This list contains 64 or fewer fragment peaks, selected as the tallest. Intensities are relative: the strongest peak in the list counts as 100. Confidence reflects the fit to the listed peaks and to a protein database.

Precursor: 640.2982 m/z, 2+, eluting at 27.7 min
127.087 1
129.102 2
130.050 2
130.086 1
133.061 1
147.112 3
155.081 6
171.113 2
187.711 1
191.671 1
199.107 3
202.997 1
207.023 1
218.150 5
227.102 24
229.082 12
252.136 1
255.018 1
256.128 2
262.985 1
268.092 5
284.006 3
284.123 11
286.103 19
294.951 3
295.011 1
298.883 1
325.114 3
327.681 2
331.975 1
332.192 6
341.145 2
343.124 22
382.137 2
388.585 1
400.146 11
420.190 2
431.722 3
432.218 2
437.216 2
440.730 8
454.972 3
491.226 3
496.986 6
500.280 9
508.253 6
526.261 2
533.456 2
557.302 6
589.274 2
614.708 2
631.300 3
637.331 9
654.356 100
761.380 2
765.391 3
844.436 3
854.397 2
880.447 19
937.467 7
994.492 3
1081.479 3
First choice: (+42.01)-GEGGGPEPGPANAK (confident, 99%)
Mods: acetylation on the N-terminus | Protein: Amyloid beta precursor protein binding family B member 1 (APBB1, O00213) | Residues: 55-68 | Neutral mass: 1278.582 Da
What each peak is: 127.087 [GP-28 internal] | 129.102 [y1-18] | 130.086 [y1-17] | 147.112 [y1] | 155.081 [GP internal] | 199.107 [PE-28 internal] | 218.150 [y2] | 227.102 [PE internal] | 229.082 [b2] | 268.092 [b3-18] | 284.123 [GPE internal] | 286.103 [b3] | 325.114 [b4-18] | 327.681 [y7^2] | 332.192 [y3] | 341.145 [GGPE internal] | 343.124 [b4] | 382.137 [b5-18] | 400.146 [b5] | 431.722 [y9-18^2] | 432.218 [y9-17^2] | 437.216 [PGPAN internal] | 440.730 [y9^2] | 500.280 [y5] | 508.253 [PGPANA internal] | 526.261 [y12^2] | 557.302 [y6] | 637.331 [y7-17] | 654.356 [y7] | 765.391 [y8-18] | 880.447 [y9] | 937.467 [y10] | 994.492 [y11]

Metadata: Derived from Homo sapiens. Fragmentation used: HCD.